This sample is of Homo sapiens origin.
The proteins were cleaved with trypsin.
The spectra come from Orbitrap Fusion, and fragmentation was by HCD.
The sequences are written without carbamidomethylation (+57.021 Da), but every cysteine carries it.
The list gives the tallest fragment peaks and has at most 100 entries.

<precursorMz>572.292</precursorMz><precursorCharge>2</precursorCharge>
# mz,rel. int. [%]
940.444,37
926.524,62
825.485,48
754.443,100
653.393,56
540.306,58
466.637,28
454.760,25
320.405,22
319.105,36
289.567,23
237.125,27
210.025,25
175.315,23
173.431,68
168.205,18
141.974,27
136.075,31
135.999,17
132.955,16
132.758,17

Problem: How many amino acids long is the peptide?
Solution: Its length is 11 residues.

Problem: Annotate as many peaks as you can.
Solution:
ion	m/z
y5	540.31
y6 +L	653.39
y7 +T	754.44
y8 +A	825.49
y9 +T	926.52
b3 +GCT	319.11
y9-H2O++	454.76

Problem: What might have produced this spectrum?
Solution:
* GCTATLGNFAK[+4.0251] 99%

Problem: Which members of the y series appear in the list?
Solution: y5, y6, y7, y8 and y9.

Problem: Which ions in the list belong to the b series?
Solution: b3.